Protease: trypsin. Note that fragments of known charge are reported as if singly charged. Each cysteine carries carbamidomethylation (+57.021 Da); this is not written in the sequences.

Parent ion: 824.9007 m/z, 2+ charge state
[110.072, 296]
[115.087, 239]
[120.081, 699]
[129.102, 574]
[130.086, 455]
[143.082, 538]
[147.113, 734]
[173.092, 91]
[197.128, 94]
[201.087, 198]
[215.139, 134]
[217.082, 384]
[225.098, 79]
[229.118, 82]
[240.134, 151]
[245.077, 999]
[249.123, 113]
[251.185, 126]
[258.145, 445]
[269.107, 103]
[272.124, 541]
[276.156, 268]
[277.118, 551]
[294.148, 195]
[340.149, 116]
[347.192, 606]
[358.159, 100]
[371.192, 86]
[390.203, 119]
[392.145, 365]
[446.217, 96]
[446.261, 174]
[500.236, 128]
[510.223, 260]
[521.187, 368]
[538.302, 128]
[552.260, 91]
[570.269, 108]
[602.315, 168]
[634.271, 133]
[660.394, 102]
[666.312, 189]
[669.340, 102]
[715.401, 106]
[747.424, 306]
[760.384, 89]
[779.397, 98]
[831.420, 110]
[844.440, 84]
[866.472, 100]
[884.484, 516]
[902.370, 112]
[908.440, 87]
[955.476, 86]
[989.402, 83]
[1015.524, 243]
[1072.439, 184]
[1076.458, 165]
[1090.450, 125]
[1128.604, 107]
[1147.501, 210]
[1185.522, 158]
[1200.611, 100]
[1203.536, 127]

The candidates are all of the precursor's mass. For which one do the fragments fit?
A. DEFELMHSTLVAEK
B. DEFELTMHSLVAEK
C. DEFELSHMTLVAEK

Answer: A

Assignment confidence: very high
Peak labels: b2 = 245.08 | y1 = 147.11 | imm. F = 120.08 | y3 = 347.19 | y1-H2O = 129.10 | int. EF = 277.12 | y8 = 884.48 | y1-NH3 = 130.09 | y2-H2O = 258.15 | a2 = 217.08 | b4 = 521.19 | b3 = 392.15 | y7 = 747.42 | imm. H = 110.07 | y2 = 276.16 | y9 = 1015.52 | int. AE = 201.09 | b9-H2O = 1072.44 | y4 = 446.26 | b10-H2O = 1185.52 | int. TL = 215.14 | b5 = 634.27 | b10 = 1203.54 | b9 = 1090.45 | int. FEL = 390.20 | int. EF-CO = 249.12 | b7 = 902.37 | y10 = 1128.60 | int. MH = 269.11 | y6 = 660.39 | y8-H2O = 866.47 | int. TL-H2O = 197.13 | int. AE-CO = 173.09 | b8 = 989.40 | int. HS = 225.10